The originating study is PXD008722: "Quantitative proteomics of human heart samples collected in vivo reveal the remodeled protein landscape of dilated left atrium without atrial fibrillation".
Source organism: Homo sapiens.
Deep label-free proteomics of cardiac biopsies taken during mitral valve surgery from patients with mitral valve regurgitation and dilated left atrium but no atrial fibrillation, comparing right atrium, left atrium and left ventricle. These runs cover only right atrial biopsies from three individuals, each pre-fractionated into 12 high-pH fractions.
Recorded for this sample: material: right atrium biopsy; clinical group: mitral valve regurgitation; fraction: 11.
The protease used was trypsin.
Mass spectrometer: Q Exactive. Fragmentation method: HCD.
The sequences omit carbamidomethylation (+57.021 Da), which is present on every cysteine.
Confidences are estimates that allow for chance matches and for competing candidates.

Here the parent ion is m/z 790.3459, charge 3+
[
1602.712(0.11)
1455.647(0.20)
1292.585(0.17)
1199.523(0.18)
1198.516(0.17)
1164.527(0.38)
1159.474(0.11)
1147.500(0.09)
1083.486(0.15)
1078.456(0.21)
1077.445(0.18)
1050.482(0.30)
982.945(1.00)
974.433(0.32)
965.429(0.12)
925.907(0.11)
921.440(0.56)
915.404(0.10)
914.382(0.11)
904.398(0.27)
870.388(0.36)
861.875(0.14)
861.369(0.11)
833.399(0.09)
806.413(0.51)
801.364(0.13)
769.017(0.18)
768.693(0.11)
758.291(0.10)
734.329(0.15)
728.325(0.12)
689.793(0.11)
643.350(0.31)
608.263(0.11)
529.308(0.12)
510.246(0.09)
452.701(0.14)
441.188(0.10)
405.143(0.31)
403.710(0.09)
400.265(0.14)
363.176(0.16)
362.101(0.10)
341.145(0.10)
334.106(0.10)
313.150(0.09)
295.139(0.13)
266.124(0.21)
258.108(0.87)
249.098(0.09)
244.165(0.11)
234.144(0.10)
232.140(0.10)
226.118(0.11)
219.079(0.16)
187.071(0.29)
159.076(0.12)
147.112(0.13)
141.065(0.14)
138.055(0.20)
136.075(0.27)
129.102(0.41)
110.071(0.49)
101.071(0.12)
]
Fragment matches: 147.112: y1 +K, 244.165: y2 +P, 400.265: y3 +R, 529.308: y4 +E, 643.350: y5 +N, 806.413: y6 +Y, 403.710: y6++, 921.440: y7 +D, 1050.482: y8 +E, 1164.527: y9 +N, 1292.585: y10 +Q, 1455.647: y11 +Y, 728.325: y11++, 1602.712: y12 +F, 870.388: y13++ +H, 982.945: y15++ +PQ, 187.071: b2 +AD, 258.108: b3 +A, 405.143: b4 +M(ox), 914.382: b8, 1077.445: b9 +Y, 129.102: y1-H2O, 1147.500: y9-NH3, 861.875: y13-NH3++, 925.907: y14-NH3++, 974.433: y15-NH3++, 341.145: b4-CH4SO, 159.076: a2, 769.017: precursor-CH4SO+++, 219.079: internal-AM(ox), 226.118: internal-PQ, 266.124: internal-QH, 334.106: internal-DAM(ox), 363.176: internal-PQH, 510.246: internal-PQHF, 801.364: internal-PQHFYQ, 101.071: Q immonium, 110.071: H immonium, 136.075: Y immonium, 1078.456: b9 M+1
First choice: ADAM(ox)PQHFYQNEDYNERPK
Confidence: confident, 99%
Molecular formula: C102H145N29O35S
Error: -0.8 ppm
Matched intensity: 77%
Protein match: Cardiomyopathy-associated protein 5 (CMYA5, Q8N3K9)
Protein positions: 2510-2528
Species: Homo sapiens
Neutral mass: 2368.016 Da